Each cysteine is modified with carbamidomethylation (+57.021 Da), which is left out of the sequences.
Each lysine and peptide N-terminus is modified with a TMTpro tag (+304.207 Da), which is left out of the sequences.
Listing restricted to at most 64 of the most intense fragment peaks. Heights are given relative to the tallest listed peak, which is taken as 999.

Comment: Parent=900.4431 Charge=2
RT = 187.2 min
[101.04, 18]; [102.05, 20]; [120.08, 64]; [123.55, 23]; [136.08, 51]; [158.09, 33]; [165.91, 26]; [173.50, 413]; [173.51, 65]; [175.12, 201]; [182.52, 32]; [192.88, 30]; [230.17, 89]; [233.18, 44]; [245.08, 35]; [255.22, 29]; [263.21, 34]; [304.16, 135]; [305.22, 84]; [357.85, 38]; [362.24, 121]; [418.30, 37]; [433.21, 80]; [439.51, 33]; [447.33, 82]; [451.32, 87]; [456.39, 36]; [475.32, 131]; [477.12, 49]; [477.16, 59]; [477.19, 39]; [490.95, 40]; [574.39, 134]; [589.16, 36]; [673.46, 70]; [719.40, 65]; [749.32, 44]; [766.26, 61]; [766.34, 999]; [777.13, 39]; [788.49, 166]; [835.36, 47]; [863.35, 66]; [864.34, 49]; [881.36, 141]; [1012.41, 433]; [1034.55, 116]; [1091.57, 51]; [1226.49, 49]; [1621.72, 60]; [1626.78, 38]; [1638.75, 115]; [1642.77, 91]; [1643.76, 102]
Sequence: GLVVDMN(+0.98)GFEEER
Confidence in the match: 0.99
Modified residues: deamidation on N7 | Elemental formula: C71[13C]7H123N17[15N]2O27S | Precursor mass error: -0.9 ppm | Explained intensity: 63% | Bond coverage: 11 of 12 | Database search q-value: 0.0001 | Precursor neutral mass: 1798.872 Da
Peak annotations: immonium E (102.05) | immonium F (120.08) | y1-NH3 (158.09) | y1 (175.12) | y2 (304.16) | whole tag (305.22) | b1 (362.24) | y3 (433.21) | a2 (447.33) | b2 (475.32) | b3 (574.39) | b4 (673.46) | y6-NH3 (749.32) | y6 (766.34) | b5 (788.49) | y7-H2O (863.35) | y7-NH3 (864.34) | y7 (881.36) | y8 (1012.41) | b7 (1034.55) | b8 (1091.57) | y10 (1226.49)

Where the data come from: The analysed material came from Mus musculus. Proteolytic enzyme: trypsin. Fragmentation: HCD; instrument: Orbitrap Fusion.